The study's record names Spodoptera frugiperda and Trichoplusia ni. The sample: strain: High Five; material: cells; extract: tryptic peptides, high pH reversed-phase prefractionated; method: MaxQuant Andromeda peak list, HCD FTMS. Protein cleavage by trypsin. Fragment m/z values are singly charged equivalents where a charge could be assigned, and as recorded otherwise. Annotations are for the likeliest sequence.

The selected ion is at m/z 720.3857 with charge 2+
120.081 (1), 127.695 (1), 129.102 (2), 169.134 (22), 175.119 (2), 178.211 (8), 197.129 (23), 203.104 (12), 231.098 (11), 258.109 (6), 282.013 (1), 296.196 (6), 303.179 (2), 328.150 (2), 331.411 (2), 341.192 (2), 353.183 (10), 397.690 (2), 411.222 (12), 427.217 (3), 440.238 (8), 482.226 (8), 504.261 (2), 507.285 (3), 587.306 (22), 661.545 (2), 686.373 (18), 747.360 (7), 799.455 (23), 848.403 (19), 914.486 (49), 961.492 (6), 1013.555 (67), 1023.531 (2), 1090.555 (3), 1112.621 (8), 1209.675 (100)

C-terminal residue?
Arginine, symbol R.

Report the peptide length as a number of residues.
It has 12 residues.

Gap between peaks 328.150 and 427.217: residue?
The difference is 99.067, which corresponds to valine (V), residue mass 99.068.

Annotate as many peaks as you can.
175.119 is y1 +R; 303.179 is y2 +Q; 440.238 is y3 +H; 587.306 is y4 +F; 686.373 is y5 +V; 799.455 is y6 +L; 914.486 is y7 +D; 1013.555 is y8 +V; 507.285 is y8²⁺; 1112.621 is y9 +V; 1209.675 is y10 +P; 231.098 is b2 +TE; 328.150 is b3 +P; 427.217 is b4 +V; 203.104 is a2; 169.134 is internal-PV-CO; 197.129 is internal-PV; 296.196 is internal-PVV; 411.222 is internal-PVVD; 120.081 is F immonium

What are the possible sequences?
{"TEPVVDLVFHQR": "99%"}

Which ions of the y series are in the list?
y1, y2, y3, y4, y5, y6, y7, y8, y9 and y10.